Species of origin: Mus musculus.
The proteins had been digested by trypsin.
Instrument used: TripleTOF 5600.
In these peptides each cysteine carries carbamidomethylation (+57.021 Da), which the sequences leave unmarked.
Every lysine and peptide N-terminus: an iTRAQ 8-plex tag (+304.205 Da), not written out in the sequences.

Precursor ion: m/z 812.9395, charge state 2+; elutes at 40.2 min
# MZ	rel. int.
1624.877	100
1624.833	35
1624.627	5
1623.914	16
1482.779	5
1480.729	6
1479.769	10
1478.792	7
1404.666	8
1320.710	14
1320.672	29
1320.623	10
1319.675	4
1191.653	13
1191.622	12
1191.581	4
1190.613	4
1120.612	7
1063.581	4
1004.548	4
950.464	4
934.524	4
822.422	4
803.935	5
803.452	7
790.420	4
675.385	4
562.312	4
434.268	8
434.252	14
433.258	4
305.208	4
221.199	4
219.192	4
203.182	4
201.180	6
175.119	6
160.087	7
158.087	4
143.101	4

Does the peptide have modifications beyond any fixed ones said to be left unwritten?
No, nothing to report.

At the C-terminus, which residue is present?
Arginine [R].

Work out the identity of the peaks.
ion	m/z
y(1) +R	175.12
y(7)	822.42
y(8) +Q	950.46
y(9) +L	1063.58
y(11) +AG	1191.62
b(1) +E	434.25
b(3) +AG	562.31
b(4) +L	675.39
b(5) +Q	803.45
precursor-H2O++	803.94
precursor	1624.88

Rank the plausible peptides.
EAGLQMFGQLAR
Match probability: 99%
Other candidates: none in contention

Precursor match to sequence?
From the calculated m/z, 812.9428, an error of -4.0 ppm follows.